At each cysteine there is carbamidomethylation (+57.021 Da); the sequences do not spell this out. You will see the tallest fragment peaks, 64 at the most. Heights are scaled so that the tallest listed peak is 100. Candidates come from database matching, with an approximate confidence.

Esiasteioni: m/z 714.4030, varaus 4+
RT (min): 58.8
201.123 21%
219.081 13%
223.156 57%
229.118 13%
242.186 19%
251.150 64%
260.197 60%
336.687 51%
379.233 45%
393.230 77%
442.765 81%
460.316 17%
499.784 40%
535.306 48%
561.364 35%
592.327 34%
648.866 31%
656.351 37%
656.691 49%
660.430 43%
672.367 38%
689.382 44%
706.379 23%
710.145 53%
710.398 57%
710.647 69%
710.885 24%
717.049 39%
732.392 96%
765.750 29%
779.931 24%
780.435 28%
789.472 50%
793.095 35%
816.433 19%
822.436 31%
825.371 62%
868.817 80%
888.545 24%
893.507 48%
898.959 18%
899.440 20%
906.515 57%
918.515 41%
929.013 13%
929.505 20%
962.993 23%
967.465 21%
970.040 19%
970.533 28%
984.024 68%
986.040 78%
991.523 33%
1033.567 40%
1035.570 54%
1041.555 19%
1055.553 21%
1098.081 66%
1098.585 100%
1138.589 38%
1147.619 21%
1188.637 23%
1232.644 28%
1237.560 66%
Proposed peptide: HLQRHIVNANLPRTGAGMVEVTSLLK
Reliability: secure, 99%
Mods: none; Elemental formula: C124H212N40O35S; Monoisotopic mass: 2853.5759 Da; Error: +2.4 ppm; Explained intensity: 74%; Measured neutral mass: 2853.583 Da
What each peak is: 260.20 (y2), 460.32 (y4), 561.36 (y5), 660.43 (y6), 789.47 (y7), 888.55 (y8), 1147.62 (y11), 779.93 (y15^2), 893.51 (y17^2), 929.01 (y18^2), 986.04 (y19^2), 1035.57 (y20^2), 868.82 (y24^3), 906.52 (y25^3), 251.15 (b2), 535.31 (b4), 672.37 (b5), 336.69 (b5^2), 393.23 (b6^2), 442.77 (b7^2), 499.78 (b8^2), 592.33 (b10^2), 648.87 (b11^2), 918.52 (b17^2), 984.02 (b18^2), 656.35 (b18^3), 1033.57 (b19^2), 689.38 (b19^3), 1098.08 (b20^2), 732.39 (b20^3), 242.19 (y2-H2O), 1232.64 (b23-H2O^2), 223.16 (a2), 710.15 (prec-NH3^4), 201.12 (VT internal), 229.12 (VE internal), 656.69 (b18^3 13C), 710.40 (prec-NH3^4 13C), 710.65 (prec-NH3^4 13C2), 780.44 (y15^2 13C), 1098.59 (b20^2 13C)

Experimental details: The origin of the sample is Homo sapiens. Conditions of this sample: strain: U2OS; treatment: untreated; time: 0 h; extract: His10-SUMO-2 conjugate purification (denaturing). Enzyme used for proteolysis: trypsin. Fragmentation used: HCD.